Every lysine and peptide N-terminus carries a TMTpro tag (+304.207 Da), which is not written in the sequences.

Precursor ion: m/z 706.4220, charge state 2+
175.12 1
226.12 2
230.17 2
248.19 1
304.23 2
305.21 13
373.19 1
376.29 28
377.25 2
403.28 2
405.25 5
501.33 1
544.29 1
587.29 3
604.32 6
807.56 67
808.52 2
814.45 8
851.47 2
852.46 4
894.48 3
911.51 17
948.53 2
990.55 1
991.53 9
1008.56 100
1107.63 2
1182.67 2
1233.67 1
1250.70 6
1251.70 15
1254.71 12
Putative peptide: VPPPLPQFGR
Conf.: confident
Monoisotopic mass: 1410.8308 Da
Mass error: -1.0 ppm
Measured neutral mass: 1410.829 Da
Residues the ladder does not order: P4-L5, P6-G9
Assignments: 175.12 (y1), 226.12 (int. PQ), 305.21 (whole tag), 373.19 (int. PQF), 376.29 (a1), 405.25 (int. PPPL), 501.33 (b2), 587.29 (y5-NH3), 604.32 (y5), 808.52 (b5), 814.45 (y7), 894.48 (y8-NH3), 911.51 (y8), 991.53 (y9-NH3), 1008.56 (y9)

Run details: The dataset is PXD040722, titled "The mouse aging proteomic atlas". organism=Mus musculus. Experimental condition: strain: C57BL/6J; genotype: wild type; mixed in run: ages 6, 15, 24 and 30 months. Digested with trypsin. The measurements were made on Orbitrap Fusion Lumos.